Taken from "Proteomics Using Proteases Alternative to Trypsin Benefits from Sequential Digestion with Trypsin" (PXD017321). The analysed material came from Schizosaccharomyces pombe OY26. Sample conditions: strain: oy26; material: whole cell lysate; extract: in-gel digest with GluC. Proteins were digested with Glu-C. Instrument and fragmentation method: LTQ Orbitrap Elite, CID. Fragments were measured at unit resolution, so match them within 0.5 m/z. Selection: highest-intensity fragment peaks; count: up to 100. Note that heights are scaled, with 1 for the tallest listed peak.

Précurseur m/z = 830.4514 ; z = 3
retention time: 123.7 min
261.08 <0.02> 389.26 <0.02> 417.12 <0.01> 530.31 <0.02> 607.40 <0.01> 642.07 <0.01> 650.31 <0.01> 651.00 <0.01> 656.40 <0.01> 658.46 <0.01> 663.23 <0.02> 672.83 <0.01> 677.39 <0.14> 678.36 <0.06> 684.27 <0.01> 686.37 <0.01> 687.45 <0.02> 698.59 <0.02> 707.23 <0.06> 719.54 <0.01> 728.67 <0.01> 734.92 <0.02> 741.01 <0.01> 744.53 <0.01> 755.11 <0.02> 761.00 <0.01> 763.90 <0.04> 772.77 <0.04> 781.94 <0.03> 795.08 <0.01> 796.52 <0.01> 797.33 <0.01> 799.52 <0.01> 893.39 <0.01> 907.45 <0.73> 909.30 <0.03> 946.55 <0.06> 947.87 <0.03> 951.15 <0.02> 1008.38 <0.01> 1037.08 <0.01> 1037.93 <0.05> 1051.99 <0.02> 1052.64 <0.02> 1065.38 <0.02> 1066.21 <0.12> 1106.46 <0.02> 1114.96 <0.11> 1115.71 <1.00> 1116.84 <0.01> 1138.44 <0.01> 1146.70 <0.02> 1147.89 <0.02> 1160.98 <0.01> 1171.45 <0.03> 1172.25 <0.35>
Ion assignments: {"907.45": "b16^2", "677.39": "y6", "1114.96": "b20^2", "678.36": "y6 13C", "772.77": "b14^2", "261.08": "y2", "530.31": "y9^2", "1146.70": "y10", "1147.89": "y10 13C"}
Peptide candidates:
  LTATPDRVDNFLSLLRPYGVLE, probability 99%
Chemical formula: C113H181N29O34
Precursor mass error: -0.1 ppm
Backbone bonds with an ion: 5 of 21
Protein: Probable acetolactate synthase small subunit (SPBC14C8.04, O60086)
Location: 232-253
Taxon: Schizosaccharomyces pombe
Precursor neutral mass: 2488.332 Da